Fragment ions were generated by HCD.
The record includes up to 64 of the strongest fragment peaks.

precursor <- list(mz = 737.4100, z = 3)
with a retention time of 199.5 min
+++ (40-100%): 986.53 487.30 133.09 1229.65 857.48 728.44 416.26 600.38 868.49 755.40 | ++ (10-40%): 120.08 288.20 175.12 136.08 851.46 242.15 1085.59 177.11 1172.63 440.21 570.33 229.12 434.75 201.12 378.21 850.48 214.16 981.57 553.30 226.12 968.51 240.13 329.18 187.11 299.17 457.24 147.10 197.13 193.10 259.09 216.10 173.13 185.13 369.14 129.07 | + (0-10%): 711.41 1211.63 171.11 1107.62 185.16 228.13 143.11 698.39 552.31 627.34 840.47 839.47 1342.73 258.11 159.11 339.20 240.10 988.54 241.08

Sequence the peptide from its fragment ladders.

The precursor is at m/z 737.4100, its charge is 3+, and its neutral mass is 2209.208 Da.

y ladder, read from the C-terminal end, beginning with water plus a proton (19.018):
y1 175.12: +156.10 = R
y2 288.20: +113.08 = L/I
y3 416.26: +128.06 = Q
y4 487.30: +71.04 = A
y5 600.38: +113.08 = L/I
y6 728.44: +128.06 = Q
y7 857.48: +129.04 = E
y8 986.53: +129.05 = E
y9 1085.59: +99.06 = V
y10 1172.63: +87.04 = S
y11 1229.65: +57.02 = G
y12 1342.73: +113.08 = L/I
MH+ minus the last y ion: 867.49 = residues not identified by this step

b ladder, starting at 1.007 for a proton, read from the N-terminus:
b2 242.15: +241.14 = possibly L/I + Q (order not shown)
b3 329.18: +87.03 = S
b4 457.24: +128.06 = Q
b5 570.33: +113.09 = L/I
b6 698.39: +128.06 = Q
b7 755.40: +57.01 = G
b8 868.49: +113.09 = L/I
b9 981.57: +113.08 = L/I

Together the steps give (241.14 Da)SQLQGLLGSVEEQLAQLR, with each open stretch written as its mass. L stands for leucine or isoleucine, which have the same mass.

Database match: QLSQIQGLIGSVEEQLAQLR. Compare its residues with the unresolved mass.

241.14 Da is QL, whose residues add up to 241.143.
Calculated mass 2209.207 Da; observed 2209.208 Da.

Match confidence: high
Annotation:
* 986.53 = y8
* 487.30 = y4
* 1229.65 = y11
* 857.48 = y7
* 728.44 = y6
* 416.26 = y3
* 600.38 = y5
* 868.49 = b8
* 755.40 = b7
* 288.20 = y2
* 175.12 = y1
* 851.46 = b8-NH3
* 242.15 = b2
* 1085.59 = y9
* 1172.63 = y10
* 440.21 = b4-NH3
* 570.33 = b5
* 229.12 = internal VE
* 201.12 = internal LS
* 850.48 = b8-H2O
* 214.16 = a2
* 981.57 = b9
* 553.30 = b5-NH3
* 968.51 = y8-H2O
* 329.18 = b3
* 187.11 = internal SV
* 299.17 = internal IQG
* 457.24 = b4
* 259.09 = internal EE
* 216.10 = internal SQ
* 173.13 = internal LS-CO
* 185.13 = internal LA
* 711.41 = y6-NH3
* 1211.63 = y11-H2O
* 171.11 = internal GL
* 1107.62 = b11-H2O
* 698.39 = b6
* 552.31 = b5-H2O
* 840.47 = y7-H2O+i
* 839.47 = y7-H2O
* 1342.73 = y12
* 258.11 = internal EQ
* 159.11 = internal SV-CO
* 240.10 = internal EQ-H2O
* 241.08 = internal EE-H2O